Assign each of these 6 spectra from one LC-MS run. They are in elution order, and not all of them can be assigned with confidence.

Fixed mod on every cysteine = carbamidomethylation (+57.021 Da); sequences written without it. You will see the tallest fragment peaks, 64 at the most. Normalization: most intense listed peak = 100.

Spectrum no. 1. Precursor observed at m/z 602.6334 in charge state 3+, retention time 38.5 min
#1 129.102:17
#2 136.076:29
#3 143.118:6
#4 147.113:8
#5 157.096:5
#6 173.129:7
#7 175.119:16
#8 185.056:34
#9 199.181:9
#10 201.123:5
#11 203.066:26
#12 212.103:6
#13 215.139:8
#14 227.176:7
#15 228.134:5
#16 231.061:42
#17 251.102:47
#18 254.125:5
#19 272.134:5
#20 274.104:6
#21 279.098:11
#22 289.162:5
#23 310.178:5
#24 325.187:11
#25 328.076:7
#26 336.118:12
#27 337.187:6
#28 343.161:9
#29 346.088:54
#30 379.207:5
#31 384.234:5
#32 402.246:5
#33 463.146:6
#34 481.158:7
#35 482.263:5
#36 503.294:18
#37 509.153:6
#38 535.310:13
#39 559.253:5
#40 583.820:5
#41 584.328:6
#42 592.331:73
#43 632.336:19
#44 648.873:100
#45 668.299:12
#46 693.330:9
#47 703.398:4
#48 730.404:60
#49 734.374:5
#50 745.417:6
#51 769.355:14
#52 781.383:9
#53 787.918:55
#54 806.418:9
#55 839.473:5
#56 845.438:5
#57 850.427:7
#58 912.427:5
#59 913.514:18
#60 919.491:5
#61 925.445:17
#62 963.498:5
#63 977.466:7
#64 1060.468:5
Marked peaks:
175.119	y1
289.162	y2
402.246	y3
503.294	y4
632.336	y5
745.417	y6
913.514	y8
535.310	y9++
592.331	y10++
648.873	y11++
730.404	y12++
787.918	y13++
845.438	y14++
231.061	b2
346.088	b3
509.153	b4
1060.468	b9
272.134	y2-NH3
384.234	y3-H2O
583.820	y10-NH3++
328.076	b3-H2O
203.066	a2
481.158	a4
215.139	internal TI
228.134	internal LN
251.102	internal DY-CO
279.098	internal DY
136.076	imm Y
Sequence: DDDYLNRPAIETINR at M+1
Est. probability: 99%
Matched intensity: 69%

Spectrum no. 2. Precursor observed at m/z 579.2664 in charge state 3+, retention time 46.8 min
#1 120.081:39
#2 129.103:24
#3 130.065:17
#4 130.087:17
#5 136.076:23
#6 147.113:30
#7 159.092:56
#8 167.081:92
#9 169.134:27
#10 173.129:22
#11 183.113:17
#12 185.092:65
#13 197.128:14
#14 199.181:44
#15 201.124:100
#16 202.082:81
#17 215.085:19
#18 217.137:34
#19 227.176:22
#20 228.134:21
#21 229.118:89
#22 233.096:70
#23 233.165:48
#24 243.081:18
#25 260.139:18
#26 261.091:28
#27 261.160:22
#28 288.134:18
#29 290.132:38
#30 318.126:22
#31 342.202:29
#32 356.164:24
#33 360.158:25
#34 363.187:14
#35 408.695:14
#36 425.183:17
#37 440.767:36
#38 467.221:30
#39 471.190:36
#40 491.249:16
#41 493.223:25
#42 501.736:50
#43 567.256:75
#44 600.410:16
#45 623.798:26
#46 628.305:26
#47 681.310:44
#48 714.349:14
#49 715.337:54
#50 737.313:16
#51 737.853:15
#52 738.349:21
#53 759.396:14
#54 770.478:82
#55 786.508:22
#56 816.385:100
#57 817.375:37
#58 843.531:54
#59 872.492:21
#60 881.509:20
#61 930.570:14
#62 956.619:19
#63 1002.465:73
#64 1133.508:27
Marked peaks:
147.113	y1
363.187	y3
491.249	y4
628.305	y5
715.337	y6
816.385	y7
408.695	y7++
1002.465	y8
501.736	y8++
1133.508	y9
567.256	y9++
623.798	y10++
681.310	y11++
737.853	y12++
261.091	b2
129.103	y1-H2O
130.087	y1-NH3
493.223	y8-NH3++
243.081	b2-H2O
356.164	b3-H2O
471.190	b4-H2O
233.096	a2
342.202	internal LDI
360.158	internal MLD
159.092	imm W
738.349	y12++ isotope
Sequence: EMLDIMWTSHQTDK at M+1
Est. probability: 99%
Matched intensity: 42%

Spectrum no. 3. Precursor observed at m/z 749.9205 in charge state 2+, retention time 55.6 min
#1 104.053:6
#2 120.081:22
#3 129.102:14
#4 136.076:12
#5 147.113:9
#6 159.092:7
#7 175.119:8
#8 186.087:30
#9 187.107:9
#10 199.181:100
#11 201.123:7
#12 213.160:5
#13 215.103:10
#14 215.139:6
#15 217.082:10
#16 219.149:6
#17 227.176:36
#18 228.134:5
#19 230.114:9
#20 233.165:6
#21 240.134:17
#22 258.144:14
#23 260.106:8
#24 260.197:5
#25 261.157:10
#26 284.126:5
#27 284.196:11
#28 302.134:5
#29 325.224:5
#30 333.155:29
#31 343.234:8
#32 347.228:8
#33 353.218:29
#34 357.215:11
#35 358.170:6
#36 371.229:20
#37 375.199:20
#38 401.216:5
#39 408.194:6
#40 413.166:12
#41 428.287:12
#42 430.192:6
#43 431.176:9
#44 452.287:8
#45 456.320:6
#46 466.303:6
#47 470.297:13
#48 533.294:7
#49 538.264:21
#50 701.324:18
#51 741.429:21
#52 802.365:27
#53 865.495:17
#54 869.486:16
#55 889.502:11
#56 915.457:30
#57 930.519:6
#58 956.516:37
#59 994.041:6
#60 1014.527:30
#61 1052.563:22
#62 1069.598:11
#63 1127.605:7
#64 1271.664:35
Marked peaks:
147.113	y1
261.157	y2
375.199	y3
538.264	y4
701.324	y5
802.365	y6
915.457	y7
1014.527	y8
1127.605	y9
1271.664	y11
227.176	b2
284.196	b3
371.229	b4
129.102	y1-H2O
358.170	y3-NH3
353.218	b4-H2O
466.303	b5-H2O
199.181	a2
343.234	a4
201.123	internal SI
213.160	internal IV
215.139	internal LT
240.134	internal IGS-H2O
258.144	internal IGS
357.215	internal GSIV
136.076	imm Y
Sequence: IIGSIVLTYYNNK at M+1
Est. probability: 99%
Matched intensity: 55%

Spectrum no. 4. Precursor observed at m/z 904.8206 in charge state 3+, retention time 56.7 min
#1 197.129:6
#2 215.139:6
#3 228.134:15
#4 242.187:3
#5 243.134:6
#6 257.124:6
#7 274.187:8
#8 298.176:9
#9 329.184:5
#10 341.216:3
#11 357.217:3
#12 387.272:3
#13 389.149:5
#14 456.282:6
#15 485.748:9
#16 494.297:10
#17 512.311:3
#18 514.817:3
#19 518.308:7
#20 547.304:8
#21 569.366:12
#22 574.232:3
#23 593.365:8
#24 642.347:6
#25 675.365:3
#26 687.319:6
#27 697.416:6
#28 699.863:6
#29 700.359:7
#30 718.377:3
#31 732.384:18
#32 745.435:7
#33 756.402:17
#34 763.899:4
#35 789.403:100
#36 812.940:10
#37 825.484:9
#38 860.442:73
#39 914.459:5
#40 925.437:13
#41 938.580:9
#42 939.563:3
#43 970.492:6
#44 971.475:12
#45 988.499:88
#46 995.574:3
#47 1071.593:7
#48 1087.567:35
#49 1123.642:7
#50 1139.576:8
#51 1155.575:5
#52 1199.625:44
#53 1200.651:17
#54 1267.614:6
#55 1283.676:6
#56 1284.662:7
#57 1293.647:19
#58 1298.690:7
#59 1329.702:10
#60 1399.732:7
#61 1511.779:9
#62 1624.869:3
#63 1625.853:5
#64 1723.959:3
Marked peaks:
274.187	y2
387.272	y3
547.304	y4
675.365	y5
732.384	y6
789.403	y7
860.442	y8
988.499	y9
1087.567	y10
1200.651	y11
1329.702	y12
242.187	b2
569.366	b5
697.416	b6
825.484	b7
938.580	b8
1123.642	b11
1283.676	b12
642.347	b12++
1511.779	b14
756.402	b14++
1624.869	b15
812.940	b15++
1723.959	b16
971.475	y9-NH3
215.139	internal EL-CO
228.134	internal VQ
243.134	internal EL
257.124	internal QQ
341.216	internal LVQ
389.149	internal CVE
456.282	internal KEVV
Sequence: LKEVVQQLGGACVELVQAGGQCLVR at M+1
Est. probability: 99%
Matched intensity: 68%

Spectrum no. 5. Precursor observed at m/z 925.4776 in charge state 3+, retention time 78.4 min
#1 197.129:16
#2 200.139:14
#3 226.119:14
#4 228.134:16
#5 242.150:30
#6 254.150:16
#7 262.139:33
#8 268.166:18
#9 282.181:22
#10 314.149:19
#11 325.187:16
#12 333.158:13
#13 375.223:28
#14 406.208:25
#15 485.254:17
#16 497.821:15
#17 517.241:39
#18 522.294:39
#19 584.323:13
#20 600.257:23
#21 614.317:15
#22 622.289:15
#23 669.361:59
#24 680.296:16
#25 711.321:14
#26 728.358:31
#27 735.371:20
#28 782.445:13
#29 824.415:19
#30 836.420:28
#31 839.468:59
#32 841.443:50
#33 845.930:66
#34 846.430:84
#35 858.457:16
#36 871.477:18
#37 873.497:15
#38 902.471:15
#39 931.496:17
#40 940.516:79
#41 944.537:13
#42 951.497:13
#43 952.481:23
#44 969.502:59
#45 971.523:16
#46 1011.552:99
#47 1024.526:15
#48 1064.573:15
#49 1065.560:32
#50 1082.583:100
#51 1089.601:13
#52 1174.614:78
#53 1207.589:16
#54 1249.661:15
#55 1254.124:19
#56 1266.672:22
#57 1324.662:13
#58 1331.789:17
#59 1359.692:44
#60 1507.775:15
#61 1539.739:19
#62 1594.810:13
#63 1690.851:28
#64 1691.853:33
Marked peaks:
262.139	y2
375.223	y3
522.294	y4
669.361	y5
782.445	y6
839.468	y7
940.516	y8
1011.552	y9
1174.614	y10
1359.692	y12
1690.851	y15
845.930	y15++
902.471	y16++
614.317	b5
728.358	b6
841.443	b7
969.502	b8
485.254	b8++
1082.583	b9
1266.672	b11
824.415	b7-NH3
951.497	b8-H2O
952.481	b8-NH3
1064.573	b9-H2O
1065.560	b9-NH3
200.139	internal NI-CO
228.134	internal NI
242.150	internal IQ
333.158	internal FGQ
517.241	internal PSFGQ
846.430	y15++ isotope
1691.853	y15 isotope
Sequence: LKDEQNIQLPSFGQYATGIFFLDK at M+2
Est. probability: 99%
Matched intensity: 70%

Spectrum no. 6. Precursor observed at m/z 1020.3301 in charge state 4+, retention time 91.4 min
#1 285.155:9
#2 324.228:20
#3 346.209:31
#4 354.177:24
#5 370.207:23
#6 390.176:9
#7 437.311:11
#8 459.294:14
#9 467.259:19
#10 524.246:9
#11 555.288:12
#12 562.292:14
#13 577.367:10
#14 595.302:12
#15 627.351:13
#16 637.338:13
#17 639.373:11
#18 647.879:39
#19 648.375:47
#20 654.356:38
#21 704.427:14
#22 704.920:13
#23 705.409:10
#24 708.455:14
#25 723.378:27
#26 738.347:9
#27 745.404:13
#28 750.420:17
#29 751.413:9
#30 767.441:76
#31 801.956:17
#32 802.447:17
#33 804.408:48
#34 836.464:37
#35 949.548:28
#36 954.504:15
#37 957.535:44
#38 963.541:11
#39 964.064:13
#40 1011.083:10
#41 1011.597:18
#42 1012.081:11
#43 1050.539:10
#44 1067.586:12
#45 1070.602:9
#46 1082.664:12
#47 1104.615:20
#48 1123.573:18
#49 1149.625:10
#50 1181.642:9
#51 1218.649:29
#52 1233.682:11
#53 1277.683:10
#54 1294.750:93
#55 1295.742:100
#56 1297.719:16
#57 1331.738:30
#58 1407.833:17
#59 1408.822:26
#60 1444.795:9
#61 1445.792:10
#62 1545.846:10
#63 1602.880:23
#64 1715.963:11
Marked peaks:
346.209	y3
459.294	y4
1294.750	y11
647.879	y11++
1407.833	y12
704.427	y12++
370.207	b3
555.288	b5
654.356	b6
767.441	b7
1233.682	b11
1602.880	b14
1715.963	b15
639.373	y11-NH3++
637.338	b6-NH3
750.420	b7-NH3
285.155	internal GQV
324.228	internal ILP
354.177	internal PQQ
467.259	internal LPQQ
723.378	internal PQQLQQ
648.375	y11++ isotope
1295.742	y11 isotope
Sequence: IQQGQVLPQQLQQLLAQQIQSGQILPQQLQQLLAQK at M+2
Est. probability: 70%

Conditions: In terms of species, the sample is from Psylliodes chrysocephalus. Conditions of this sample: material: whole body, adult females (pool of 4). The enzyme used for digestion was trypsin. Setup: Q Exactive, HCD.